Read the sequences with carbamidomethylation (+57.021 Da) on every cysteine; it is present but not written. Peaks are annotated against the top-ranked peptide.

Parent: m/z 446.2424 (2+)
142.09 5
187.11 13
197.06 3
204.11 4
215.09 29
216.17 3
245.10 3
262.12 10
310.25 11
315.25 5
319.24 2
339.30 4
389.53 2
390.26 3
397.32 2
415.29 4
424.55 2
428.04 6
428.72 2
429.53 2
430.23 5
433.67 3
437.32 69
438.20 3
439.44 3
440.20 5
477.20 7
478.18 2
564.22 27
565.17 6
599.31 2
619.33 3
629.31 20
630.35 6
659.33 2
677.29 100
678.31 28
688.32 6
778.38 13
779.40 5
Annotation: y2 +GK = 204.11, y4 +AD = 390.26, y5 +S = 477.20, y6 +S = 564.22, y7 +L = 677.29, y7²⁺ = 339.30, y8 +T = 778.38, b2 +IT = 215.09, b4 +LS = 415.29, b7 +SAD = 688.32, y7-H2O = 659.33, b2-H2O = 197.06, b3-H2O = 310.25, a2 or y2-NH3 = 187.11, precursor-H2O²⁺ = 437.32, y5+i = 478.18, y6+i = 565.17, y7+i = 678.31, y8+i = 779.40
Peptide: ITLSSADGK
Certainty: 99%
Alternative assignments: none close
Chemical formula: C37H66N10O15; Calculated mass: 890.4709 Da; Mass error: -0.7 ppm; Matched intensity: 78%; Cleavages seen: 6 of 8; Observed mass: 890.470 Da

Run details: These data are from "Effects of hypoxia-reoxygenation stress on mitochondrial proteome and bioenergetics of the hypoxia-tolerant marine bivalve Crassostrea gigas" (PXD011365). Source organism: Magallana gigas. Recorded for this sample: material: gill mitochondria; extract: phosphoprotein-enriched mitochondrial proteins. Cleavage enzyme: trypsin. Fragment masses are of low resolution, good to about 0.5 m/z.